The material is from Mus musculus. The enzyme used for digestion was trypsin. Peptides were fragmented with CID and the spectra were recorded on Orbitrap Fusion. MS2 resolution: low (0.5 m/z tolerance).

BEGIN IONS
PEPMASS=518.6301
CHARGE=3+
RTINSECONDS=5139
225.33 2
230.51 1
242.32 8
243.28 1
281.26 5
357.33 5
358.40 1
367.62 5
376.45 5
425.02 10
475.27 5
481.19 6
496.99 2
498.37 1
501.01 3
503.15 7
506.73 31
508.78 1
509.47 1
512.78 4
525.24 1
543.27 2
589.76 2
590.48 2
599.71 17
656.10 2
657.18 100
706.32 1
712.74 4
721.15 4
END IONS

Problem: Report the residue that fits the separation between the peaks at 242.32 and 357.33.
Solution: The residue matching the gap of 115.01 is aspartate (D), residue mass 115.03.

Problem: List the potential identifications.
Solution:
1. IQDWYDK[+229.1629]K[+229.1629] (confident)

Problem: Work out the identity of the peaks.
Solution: 225.33 = b2-NH3 | 242.32 = b2 | 357.33 = b3 | 367.62 = y2²⁺ | 376.45 = y1 | 425.02 = y3²⁺ | 506.73 = y4²⁺ | 512.78 = precursor-H2O³⁺ | 543.27 = b4 | 599.71 = y5²⁺ | 657.18 = y6²⁺ | 721.15 = y7²⁺